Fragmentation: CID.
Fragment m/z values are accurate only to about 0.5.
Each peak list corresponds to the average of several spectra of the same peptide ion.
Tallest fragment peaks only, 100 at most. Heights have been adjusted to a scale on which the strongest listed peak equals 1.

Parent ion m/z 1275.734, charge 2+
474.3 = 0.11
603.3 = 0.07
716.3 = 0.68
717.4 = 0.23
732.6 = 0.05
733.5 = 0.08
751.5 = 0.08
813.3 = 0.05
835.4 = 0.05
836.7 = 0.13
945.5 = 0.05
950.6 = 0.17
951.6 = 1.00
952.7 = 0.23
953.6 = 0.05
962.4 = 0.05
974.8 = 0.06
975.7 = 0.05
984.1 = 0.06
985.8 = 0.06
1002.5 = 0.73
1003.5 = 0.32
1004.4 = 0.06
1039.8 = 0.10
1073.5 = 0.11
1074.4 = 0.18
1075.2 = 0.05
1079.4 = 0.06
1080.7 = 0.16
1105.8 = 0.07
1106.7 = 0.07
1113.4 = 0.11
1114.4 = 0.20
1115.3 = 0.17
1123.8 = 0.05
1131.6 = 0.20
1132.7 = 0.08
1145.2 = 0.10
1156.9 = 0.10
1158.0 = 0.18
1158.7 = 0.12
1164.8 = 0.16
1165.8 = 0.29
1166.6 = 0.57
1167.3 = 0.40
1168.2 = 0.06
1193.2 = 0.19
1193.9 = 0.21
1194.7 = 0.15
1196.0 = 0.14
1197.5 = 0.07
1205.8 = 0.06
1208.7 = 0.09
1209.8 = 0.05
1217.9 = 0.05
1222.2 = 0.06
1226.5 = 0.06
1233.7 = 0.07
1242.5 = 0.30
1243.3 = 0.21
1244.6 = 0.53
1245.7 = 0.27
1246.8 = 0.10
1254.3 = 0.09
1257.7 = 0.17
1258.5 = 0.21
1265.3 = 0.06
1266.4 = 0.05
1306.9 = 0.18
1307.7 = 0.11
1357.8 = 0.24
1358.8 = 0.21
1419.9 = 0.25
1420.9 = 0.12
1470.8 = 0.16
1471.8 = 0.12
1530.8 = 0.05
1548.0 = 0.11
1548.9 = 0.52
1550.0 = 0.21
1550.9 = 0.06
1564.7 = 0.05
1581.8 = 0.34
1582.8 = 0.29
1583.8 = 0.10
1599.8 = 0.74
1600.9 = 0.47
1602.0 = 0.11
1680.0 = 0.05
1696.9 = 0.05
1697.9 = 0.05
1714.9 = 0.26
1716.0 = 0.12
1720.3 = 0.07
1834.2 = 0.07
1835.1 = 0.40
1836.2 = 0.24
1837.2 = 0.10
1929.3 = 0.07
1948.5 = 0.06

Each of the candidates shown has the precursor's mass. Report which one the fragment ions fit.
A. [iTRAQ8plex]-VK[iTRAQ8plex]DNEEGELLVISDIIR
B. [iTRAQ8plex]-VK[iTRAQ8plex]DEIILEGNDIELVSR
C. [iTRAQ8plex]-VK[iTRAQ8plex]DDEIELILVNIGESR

B, [iTRAQ8plex]-VK[iTRAQ8plex]DEIILEGNDIELVSR.

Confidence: firm, 99%
Peak annotations: 474.3 = y_4 | 603.3 = y_5 | 716.3 = y_6 | 717.4 = y_6 iso1 | 836.7 = b_2 | 945.5 = y_8 | 951.6 = b_3 | 952.7 = b_3 iso1 | 1002.5 = y_9 | 1003.5 = y_9 iso1 | 1074.4 = y_16++ | 1080.7 = b_4 | 1114.4 = y_10-NH3 | 1115.3 = y_10-NH3 iso1 | 1131.6 = y_10 | 1132.7 = y_10 iso1 | 1145.2 = b_15++ | 1165.8 = a_5 | 1193.9 = b_5 | 1194.7 = b_5 iso1 | 1226.5 = y_11-H2O | 1244.6 = y_11 | 1245.7 = y_11 iso1 | 1306.9 = b_6 | 1307.7 = b_6 iso1 | 1357.8 = y_12 | 1358.8 = y_12 iso1 | 1419.9 = b_7 | 1420.9 = b_7 iso1 | 1470.8 = y_13 | 1471.8 = y_13 iso1 | 1530.8 = b_8-H2O | 1548.9 = b_8 | 1550.0 = b_8 iso1 | 1599.8 = y_14 | 1600.9 = y_14 iso1 | 1696.9 = y_15-H2O | 1714.9 = y_15 | 1716.0 = y_15 iso1 | 1835.1 = b_11 | 1836.2 = b_11 iso1